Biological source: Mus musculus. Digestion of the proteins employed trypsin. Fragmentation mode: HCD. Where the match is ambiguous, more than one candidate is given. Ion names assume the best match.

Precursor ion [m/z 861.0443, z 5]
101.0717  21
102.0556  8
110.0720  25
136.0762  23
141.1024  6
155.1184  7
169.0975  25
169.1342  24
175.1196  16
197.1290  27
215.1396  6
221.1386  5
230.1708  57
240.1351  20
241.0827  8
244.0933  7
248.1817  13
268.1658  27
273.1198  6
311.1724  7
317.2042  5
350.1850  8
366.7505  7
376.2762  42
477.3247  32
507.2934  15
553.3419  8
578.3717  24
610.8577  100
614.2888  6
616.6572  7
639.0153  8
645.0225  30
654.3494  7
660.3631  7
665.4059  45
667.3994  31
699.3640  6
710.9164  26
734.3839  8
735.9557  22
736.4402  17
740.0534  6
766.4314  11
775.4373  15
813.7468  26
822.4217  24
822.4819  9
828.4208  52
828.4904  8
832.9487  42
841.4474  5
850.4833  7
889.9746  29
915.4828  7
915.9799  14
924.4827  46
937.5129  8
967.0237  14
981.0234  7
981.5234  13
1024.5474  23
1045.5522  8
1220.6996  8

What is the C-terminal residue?
Lysine, symbol K.

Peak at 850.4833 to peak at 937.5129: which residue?
Taking the difference yields 87.0296, in agreement with serine (S), residue mass 87.0320.

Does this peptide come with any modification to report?
Yes, as follows: a TMT 6/10/11-plex tag on the N-terminus, a TMT 6/10/11-plex tag on K1, phosphorylation on S13 and a TMT 6/10/11-plex tag on K34.

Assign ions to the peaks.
{"101.0717": "Imm-Q", "102.0556": "Imm-E", "136.0762": "Imm-Y", "141.1024": "int PA-CO", "169.0975": "int PA", "169.1342": "int PV-CO", "197.1290": "int PV", "230.1708": "intact tag", "240.1351": "int PAA", "244.0933": "int DQ", "268.1658": "int APV", "273.1198": "int SNA", "376.2762": "y(1)", "477.3247": "y(2)", "507.2934": "int PAAPVA", "553.3419": "b(6)²⁺", "578.3717": "y(3)", "610.8577": "b(7)²⁺", "665.4059": "y(4)", "667.3994": "b(8)²⁺", "710.9164": "b(9)²⁺", "736.4402": "y(5)", "766.4314": "b(10)-H2O²⁺", "775.4373": "b(10)²⁺", "832.9487": "b(11)²⁺", "841.4474": "prec-H3PO4⁵⁺", "850.4833": "y(6)", "889.9746": "b(12)²⁺", "924.4827": "b(13)-H3PO4²⁺", "937.5129": "y(7)", "981.0234": "b(14)-H3PO4²⁺", "981.5234": "b(14)-H3PO4²⁺ M+1", "1024.5474": "y(8)", "1220.6996": "b(7)"}

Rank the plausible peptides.
(tmt)-K(tmt)AGNLYDISEDNS(ph)LQELDQPAAPVAVSSNASTTK(tmt)
Estimated probability: 98%

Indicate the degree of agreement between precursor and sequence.
The computed m/z is 861.0417; the error is therefore +3.0 ppm.

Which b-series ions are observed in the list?
b6, b7, b8, b9, b10, b11 and b12.